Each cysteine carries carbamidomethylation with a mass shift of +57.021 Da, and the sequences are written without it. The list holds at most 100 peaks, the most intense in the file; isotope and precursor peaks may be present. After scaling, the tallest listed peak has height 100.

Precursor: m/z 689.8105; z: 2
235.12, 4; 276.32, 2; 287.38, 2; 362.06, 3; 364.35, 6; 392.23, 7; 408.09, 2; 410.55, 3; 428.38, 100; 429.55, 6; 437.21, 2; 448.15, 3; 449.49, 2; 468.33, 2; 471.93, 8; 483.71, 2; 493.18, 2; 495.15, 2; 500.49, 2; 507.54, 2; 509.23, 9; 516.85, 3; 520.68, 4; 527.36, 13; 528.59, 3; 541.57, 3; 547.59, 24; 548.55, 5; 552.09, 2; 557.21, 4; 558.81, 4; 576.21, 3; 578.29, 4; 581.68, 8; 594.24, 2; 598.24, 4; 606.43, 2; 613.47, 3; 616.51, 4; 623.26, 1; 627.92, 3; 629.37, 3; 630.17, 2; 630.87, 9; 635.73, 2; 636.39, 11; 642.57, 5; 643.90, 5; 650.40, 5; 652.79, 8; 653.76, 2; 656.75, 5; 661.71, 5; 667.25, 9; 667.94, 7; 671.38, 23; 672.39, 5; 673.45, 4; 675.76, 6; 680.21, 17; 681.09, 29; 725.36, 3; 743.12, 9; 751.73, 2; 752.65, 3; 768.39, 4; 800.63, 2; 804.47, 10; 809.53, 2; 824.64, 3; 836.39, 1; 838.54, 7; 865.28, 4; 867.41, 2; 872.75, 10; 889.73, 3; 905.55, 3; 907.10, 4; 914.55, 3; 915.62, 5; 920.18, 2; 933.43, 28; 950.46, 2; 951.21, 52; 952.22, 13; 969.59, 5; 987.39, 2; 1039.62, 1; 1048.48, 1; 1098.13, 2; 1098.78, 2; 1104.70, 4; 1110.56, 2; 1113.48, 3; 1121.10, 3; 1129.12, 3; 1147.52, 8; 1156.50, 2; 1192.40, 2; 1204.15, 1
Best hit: DFEDEDSLPVGR
ID confidence: 0.99
Other candidates: -
Chemical formula: C58H87N15O24
Backbone bonds with an ion: 6 of 11
Protein match: Glyoxal oxidase (M408DRAFT_16683, A0A0C2XDS2)
Residues: 399-410
Protein's organism: Serendipita vermifera
Residues the ladder does not order: D1-E3, D6-S7, P9-V10, G11-R12
Annotated peaks:
428.38: y4
541.57: y5
872.75: y8
392.23: b3
636.39: b5
838.54: b7
951.21: b8
1147.52: b10
969.59: y9-H2O
933.43: b8-H2O
235.12: a2
364.35: a3
681.09: prec-H2O(2+)
429.55: y4 isotope
952.22: b8 isotope

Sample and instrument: Species sampled: Serendipita vermifera MAFF 305830. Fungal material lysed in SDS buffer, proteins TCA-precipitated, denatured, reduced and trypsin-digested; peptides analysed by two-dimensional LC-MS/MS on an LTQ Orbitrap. The sample: method: 2D LC-MS/MS, LTQ Orbitrap. The peptides come from proteins digested with trypsin. MS2 resolution: low (0.5 m/z tolerance).